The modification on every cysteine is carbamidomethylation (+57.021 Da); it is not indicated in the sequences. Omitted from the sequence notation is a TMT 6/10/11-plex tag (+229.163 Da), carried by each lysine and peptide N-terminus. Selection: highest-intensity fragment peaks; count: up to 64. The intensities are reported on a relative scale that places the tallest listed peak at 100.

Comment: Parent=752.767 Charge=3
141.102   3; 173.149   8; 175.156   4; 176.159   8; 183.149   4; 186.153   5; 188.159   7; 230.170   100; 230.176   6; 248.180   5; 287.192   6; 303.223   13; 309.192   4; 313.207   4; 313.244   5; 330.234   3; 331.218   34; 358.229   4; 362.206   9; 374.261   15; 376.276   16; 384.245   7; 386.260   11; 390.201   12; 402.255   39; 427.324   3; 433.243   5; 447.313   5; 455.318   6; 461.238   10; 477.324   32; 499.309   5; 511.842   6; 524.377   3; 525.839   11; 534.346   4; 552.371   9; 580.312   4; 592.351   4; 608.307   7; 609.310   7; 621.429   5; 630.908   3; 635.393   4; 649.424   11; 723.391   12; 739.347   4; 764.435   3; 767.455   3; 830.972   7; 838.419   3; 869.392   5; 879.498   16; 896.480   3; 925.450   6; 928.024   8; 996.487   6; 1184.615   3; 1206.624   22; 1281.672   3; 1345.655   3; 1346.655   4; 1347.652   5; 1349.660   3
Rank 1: TAPPPKPLASDMDTK - 99%
Molecular formula: C92[13C]12H173N20[15N]3O29S | Monoisotopic mass: 2255.2804 Da | Share of listed intensity explained: 65% | Taxon: Rattus norvegicus | Residues whose order the peaks leave open: P5-K6, P7-L8
Marked peaks:
376.28 y1
477.32 y2
592.35 y3
723.39 y4
838.42 y5
925.45 y6
996.49 y7
1206.62 y9
830.97 y11++
879.50 y12++
928.02 y13++
331.22 b1
402.26 b2
499.31 b3
525.84 b6++
630.91 b8++
767.46 b11++
384.25 b2-H2O
303.22 a1
374.26 a2
427.32 int PK-CO
455.32 int PK
552.37 int PPK
649.42 int PPPK
230.17 cleaved tag

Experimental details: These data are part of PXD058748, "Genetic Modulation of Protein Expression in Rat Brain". The sample material stems from Rattus norvegicus. Sample conditions: material: whole brain. Cleavage enzyme: trypsin. The instrument was Orbitrap Fusion, and the fragmentation method was HCD.